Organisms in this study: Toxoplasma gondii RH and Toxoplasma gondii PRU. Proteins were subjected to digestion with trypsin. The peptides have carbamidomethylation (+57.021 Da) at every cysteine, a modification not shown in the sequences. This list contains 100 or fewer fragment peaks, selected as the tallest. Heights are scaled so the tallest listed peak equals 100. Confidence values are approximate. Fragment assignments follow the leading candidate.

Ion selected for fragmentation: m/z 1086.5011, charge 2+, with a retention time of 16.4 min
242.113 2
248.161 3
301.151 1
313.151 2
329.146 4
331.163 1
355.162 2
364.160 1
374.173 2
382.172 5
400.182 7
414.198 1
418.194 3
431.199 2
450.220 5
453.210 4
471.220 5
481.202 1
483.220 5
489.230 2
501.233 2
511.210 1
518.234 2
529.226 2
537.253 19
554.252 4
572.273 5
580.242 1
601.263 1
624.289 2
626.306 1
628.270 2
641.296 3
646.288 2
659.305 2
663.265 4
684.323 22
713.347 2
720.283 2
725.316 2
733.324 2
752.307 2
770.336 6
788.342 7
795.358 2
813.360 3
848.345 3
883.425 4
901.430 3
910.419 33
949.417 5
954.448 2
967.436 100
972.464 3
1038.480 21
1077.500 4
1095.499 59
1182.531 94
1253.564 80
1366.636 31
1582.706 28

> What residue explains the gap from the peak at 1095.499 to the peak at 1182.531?
The interval measures 87.032 and matches serine (S), residue mass 87.032.

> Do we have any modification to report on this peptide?
None.

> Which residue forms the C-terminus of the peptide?
Lysine, symbol K.

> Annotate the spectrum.
248.161: y2 +TK
450.220: y4 +SD
537.253: y5 +S
684.323: y6 +F
813.360: y7 +E
910.419: y8 +P
967.436: y9 +G
1038.480: y10 +A
1095.499: y11 +G
1182.531: y12 +S
1253.564: y13 +A
1366.636: y14 +L
1582.706: y16 +SE
418.194: b5
489.230: b6 +A
1077.500: b12
795.358: y7-18
949.417: y9-18
242.113: b3-18
329.146: b4-18
400.182: b5-18
471.220: b6-18
572.273: b7-18
659.305: b8-18
788.342: b9-18
901.430: b10-18
972.464: b11-18
331.163: TSAA internal
355.162: AGPE internal
374.173: PEF internal
663.265: PEFSSD internal

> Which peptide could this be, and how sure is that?
ASTSAATSELASGAGPEFSSDTK 99%

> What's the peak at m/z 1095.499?
The ion observed at m/z 1095.499 is y11. It represents the last 11 residues (GAGPEFSSDTK), charge 1+.

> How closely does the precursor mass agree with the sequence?
The calculated m/z is 1086.5006, so the error is +0.5 ppm.

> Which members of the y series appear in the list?
y2, y4, y5, y6, y7, y8, y9, y10, y11, y12, y13, y14 and y16.

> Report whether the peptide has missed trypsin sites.
Zero.